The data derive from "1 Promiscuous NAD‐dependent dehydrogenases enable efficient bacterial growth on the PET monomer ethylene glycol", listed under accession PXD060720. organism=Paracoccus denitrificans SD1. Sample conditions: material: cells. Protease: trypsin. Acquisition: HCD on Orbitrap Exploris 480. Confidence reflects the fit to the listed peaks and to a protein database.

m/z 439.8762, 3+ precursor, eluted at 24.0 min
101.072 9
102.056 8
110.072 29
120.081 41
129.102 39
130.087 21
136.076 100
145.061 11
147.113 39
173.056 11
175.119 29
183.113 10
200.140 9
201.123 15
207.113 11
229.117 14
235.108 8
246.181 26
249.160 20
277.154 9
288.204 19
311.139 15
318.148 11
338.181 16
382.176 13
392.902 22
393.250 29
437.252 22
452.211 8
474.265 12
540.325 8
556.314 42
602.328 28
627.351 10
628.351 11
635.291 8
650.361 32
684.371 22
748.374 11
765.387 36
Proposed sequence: M(+15.99)KGEGN(+0.98)GAYFVK
Assignment confidence: 85%
Modified residues: oxidation on M1 and deamidation on N6
Calculated mass: 1316.6071 Da
Intensity explained: 47%
Source protein: Glutamate dehydrogenase (Pden_3872, A1B8U4)
Protein's organism: Paracoccus denitrificans
What each peak is: 102.056 -> immonium E | 120.081 -> immonium F | 129.102 -> y1-H2O | 130.087 -> y1-NH3 | 136.076 -> immonium Y | 147.113 -> y1 | 246.181 -> y2 | 382.176 -> int(AYF) | 393.250 -> y3 | 556.314 -> y4 | 627.351 -> y5 | 684.371 -> y6